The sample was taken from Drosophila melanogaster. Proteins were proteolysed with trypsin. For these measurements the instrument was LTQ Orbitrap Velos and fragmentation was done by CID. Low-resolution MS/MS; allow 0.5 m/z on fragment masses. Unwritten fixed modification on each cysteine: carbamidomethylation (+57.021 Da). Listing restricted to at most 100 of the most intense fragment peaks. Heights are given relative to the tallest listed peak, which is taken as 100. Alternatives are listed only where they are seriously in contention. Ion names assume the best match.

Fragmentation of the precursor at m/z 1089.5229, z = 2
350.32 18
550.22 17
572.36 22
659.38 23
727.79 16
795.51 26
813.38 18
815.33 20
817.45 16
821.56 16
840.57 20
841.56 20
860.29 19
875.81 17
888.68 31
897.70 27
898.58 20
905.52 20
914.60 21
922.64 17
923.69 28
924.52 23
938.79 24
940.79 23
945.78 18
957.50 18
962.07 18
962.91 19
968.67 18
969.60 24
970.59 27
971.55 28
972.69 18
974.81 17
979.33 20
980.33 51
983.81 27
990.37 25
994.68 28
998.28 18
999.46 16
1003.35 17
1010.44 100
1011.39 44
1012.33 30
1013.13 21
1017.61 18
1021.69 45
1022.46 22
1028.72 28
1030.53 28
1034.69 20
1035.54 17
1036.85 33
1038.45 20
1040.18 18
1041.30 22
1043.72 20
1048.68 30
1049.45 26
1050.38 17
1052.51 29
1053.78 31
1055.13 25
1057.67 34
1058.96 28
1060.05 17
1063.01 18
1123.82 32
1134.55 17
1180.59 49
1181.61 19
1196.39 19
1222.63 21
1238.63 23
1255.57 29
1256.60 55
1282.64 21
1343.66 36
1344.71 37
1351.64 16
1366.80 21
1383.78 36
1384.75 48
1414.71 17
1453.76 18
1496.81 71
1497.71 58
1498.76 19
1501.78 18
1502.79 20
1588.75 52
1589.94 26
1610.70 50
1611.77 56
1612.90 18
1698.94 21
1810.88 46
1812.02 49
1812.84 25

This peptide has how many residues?
A total of 21 residues.

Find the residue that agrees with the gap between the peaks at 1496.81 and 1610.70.
The peaks are 113.89 apart, matching asparagine (N) with residue mass 114.04.

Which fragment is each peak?
y9 (1052.51), y10 (1180.59), y11 (1343.66), y12 (1414.71), y13 (1501.78), y14 (1588.75), b13 (1255.57), b14 (1383.78), b15 (1496.81), b16 (1610.70), b18 (1810.88), y5-H2O (550.22), b7-H2O (572.36), b8-H2O (659.38), b10-H2O (817.45), b13-NH3 (1238.63), y10 iso1 (1181.61), y11 iso1 (1344.71), b15 iso1 (1497.71), y13 iso1 (1502.79), y14 iso1 (1589.94), b16 iso1 (1611.77), b18 iso1 (1812.02)

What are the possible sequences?
  GGGFATVSSAYKEQLNSLM(+15.99)TT (prob. 99%)